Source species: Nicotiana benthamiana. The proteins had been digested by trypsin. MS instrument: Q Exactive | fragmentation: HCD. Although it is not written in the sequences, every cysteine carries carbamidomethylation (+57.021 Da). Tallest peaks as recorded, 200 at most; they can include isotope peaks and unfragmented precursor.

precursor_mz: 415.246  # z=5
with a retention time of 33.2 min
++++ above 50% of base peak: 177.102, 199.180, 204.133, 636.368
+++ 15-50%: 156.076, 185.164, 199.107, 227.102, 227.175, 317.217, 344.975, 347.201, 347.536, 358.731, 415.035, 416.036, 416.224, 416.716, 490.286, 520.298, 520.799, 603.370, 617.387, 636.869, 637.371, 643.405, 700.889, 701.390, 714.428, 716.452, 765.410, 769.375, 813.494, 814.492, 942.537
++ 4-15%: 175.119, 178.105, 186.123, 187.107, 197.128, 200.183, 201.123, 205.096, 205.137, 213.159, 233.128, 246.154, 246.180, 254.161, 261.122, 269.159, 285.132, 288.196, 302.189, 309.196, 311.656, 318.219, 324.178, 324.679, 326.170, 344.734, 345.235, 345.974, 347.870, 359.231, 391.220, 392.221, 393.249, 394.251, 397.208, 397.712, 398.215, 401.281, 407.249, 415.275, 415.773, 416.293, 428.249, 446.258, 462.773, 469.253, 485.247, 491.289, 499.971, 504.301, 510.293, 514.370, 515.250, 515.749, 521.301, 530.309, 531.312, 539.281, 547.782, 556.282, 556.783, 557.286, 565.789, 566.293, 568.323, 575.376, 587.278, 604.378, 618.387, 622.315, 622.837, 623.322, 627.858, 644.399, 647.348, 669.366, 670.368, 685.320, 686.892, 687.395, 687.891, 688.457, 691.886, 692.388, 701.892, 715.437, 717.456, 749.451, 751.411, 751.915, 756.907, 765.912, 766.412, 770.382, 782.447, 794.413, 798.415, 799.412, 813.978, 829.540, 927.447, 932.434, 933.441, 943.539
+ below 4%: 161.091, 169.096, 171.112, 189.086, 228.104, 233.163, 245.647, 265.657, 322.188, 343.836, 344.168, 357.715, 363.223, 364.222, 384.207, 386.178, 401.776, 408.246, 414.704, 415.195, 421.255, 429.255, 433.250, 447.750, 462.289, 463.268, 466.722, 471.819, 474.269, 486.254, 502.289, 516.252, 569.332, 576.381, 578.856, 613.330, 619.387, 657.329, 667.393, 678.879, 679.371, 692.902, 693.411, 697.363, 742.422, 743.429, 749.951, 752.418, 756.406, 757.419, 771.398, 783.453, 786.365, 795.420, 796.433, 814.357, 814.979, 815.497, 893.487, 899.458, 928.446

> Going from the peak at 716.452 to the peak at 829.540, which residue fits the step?
The residue matching the gap of 113.088 is leucine or isoleucine (L/I), residue mass 113.084.

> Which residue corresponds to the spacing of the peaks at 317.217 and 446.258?
The two peaks differ by 129.041; this matches glutamate (E), residue mass 129.043.

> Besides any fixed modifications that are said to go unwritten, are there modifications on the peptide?
None.

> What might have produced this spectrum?
IIPRHVLLAVRNDEELGK
Probability correct: 99%

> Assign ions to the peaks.
  204.13 y2+
  317.22 y3+
  446.26 y4+
  565.79 y10++
  678.88 y12++
  227.18 b2+
  617.39 b5+
  309.20 b5++
  716.45 b6+
  358.73 b6++
  829.54 b7+
  471.82 b8++
  749.45 b13++
  499.97 b13+++
  813.98 b14++
  186.12 y2-H2O+
  187.11 y2-NH3+
  428.25 y4-H2O+
  786.37 y7-H2O+
  613.33 y11-H2O++
  199.18 a2+
  688.46 a6+
  386.18 RND internal
  391.22 PRH internal
  485.25 VRND internal
  490.29 PRHV internal
  504.30 IPRH internal
  603.37 PRHVL internal
  200.18 a2+ M+1
  205.14 y2+ M+1
  318.22 y3+ M+1
  359.23 b6++ M+1
  392.22 PRH internal M+1
  429.26 y4-H2O+ M+1
  486.25 VRND internal M+1
  491.29 PRHV internal M+1
  566.29 y10++ M+1
  604.38 PRHVL internal M+1
  618.39 b5+ M+1
  619.39 b5+ M+2
  717.46 b6+ M+1
  749.95 b13++ M+1

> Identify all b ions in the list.
b2, b5, b6, b7, b8, b13 and b14.

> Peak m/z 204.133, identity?
The peak at m/z 204.133 is the ion y2+, which here means the last 2 residues (GK), charge 1+.